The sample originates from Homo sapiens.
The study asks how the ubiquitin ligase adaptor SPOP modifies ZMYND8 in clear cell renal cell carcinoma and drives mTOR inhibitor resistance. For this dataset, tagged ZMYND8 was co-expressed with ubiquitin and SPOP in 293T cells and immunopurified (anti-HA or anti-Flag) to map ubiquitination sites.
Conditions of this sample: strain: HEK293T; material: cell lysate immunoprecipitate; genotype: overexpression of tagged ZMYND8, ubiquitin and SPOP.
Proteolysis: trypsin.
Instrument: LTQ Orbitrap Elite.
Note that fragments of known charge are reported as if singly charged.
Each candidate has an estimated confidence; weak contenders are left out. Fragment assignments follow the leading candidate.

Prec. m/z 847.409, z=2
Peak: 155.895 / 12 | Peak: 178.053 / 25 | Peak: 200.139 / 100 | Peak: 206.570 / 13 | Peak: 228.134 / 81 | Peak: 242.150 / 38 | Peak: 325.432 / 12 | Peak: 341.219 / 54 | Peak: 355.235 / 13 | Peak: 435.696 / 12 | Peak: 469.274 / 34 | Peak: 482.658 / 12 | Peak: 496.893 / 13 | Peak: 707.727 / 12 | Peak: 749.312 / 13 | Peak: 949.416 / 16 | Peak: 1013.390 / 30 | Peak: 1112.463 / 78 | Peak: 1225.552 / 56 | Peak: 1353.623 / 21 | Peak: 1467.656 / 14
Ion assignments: 200.139: a2+, 228.134: b2+, 242.150: internal LQ, 341.219: b3+, 355.235: internal ILQ, 469.274: b4+, 1013.390: y8+, 1112.463: y9+, 1225.552: y10+, 1353.623: y11+
Match: NILQIVDVC[Carbamidomethyl]M[Oxidation]ESEK (strong, 90%)
Chemical formula: C70H120N18O26S2 | Calculated mass: 1692.8063 Da | Bond coverage: 5 of 13 | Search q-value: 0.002 | Precursor neutral mass: 1692.803 Da